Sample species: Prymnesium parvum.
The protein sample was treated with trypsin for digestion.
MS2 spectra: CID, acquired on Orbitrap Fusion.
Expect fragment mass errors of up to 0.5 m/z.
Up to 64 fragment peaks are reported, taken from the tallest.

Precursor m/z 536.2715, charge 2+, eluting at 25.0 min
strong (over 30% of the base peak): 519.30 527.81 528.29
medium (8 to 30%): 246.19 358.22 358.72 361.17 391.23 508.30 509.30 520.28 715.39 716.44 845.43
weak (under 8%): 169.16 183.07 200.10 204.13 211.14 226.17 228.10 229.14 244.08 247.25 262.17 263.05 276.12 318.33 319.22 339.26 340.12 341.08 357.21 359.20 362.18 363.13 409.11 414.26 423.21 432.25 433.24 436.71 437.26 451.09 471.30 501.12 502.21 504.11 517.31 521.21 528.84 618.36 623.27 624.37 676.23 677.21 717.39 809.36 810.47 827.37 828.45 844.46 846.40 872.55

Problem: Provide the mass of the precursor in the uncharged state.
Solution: Neutral mass = 2 × (m/z − 1.00728) = 1070.528 Da.

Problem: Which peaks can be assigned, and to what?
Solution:
mz,ion
519.30,y5
358.22,y7^2
246.19,y2
715.39,y7
361.17,y3
432.25,y4
357.21,b3
827.37,y8-17
211.14,b2-17
437.26,b4-17
340.12,b3-17
844.46,y8
339.26,b3-18
809.36,b8-17
200.10,a2
502.21,y5-17
828.45,y8-17 isotope

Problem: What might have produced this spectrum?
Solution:
1. QVEPVSADAR 99%

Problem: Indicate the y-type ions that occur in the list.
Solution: y2, y3, y4, y5, y7 and y8.